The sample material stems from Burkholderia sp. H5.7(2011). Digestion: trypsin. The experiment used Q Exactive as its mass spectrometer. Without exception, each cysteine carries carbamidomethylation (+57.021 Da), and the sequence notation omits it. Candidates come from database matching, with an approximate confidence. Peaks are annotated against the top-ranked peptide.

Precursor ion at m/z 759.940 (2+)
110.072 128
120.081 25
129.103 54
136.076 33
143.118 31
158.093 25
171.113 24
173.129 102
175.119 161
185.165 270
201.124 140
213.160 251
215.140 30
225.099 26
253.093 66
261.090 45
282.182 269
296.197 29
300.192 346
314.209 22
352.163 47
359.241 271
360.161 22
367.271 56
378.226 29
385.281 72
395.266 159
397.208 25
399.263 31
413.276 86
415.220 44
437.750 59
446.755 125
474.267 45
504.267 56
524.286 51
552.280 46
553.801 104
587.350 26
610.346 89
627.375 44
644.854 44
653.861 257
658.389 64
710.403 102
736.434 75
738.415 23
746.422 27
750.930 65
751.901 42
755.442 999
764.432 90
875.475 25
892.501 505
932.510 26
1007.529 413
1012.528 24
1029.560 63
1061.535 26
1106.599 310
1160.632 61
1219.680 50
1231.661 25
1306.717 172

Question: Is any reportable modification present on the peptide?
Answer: No modification to report.

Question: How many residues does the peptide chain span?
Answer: A total of 14 residues.

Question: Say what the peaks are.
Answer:
* 175.119 = y(1)
* 359.241 = y(3)
* 474.267 = y(4)
* 587.350 = y(5)
* 658.389 = y(6)
* 755.442 = y(7)
* 378.226 = y(7)^2
* 892.501 = y(8)
* 446.755 = y(8)^2
* 1007.529 = y(9)
* 504.267 = y(9)^2
* 1106.599 = y(10)
* 553.801 = y(10)^2
* 1219.680 = y(11)
* 610.346 = y(11)^2
* 1306.717 = y(12)
* 653.861 = y(12)^2
* 710.403 = y(13)^2
* 213.160 = b(2)
* 300.192 = b(3)
* 413.276 = b(4)
* 627.375 = b(6)
* 764.432 = b(7)
* 1160.632 = b(11)
* 1231.661 = b(12)
* 158.093 = y(1)-17
* 738.415 = y(7)-17
* 875.475 = y(8)-17
* 437.750 = y(8)-18^2
* 644.854 = y(12)-18^2
* 282.182 = b(3)-18
* 395.266 = b(4)-18
* 746.422 = b(7)-18
* 185.165 = a(2)
* 385.281 = a(4)
* 736.434 = a(7)
* 750.930 = prec-18^2
* 173.129 = LS-28 internal
* 201.124 = LS internal
* 225.099 = DH-28 internal
* 253.093 = DH internal
* 296.197 = LSI-18 internal
* 314.209 = LSI internal
* 352.163 = VDH internal
* 397.208 = PALD internal
* 415.220 = SIVD internal
* 110.072 = imm H

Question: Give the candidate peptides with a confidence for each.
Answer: VLSIVDHPALDAIR - 99%

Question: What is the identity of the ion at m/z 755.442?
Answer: The ion y(7) gives the peak at m/z 755.442; it corresponds to the last 7 residues (PALDAIR), charge 1+.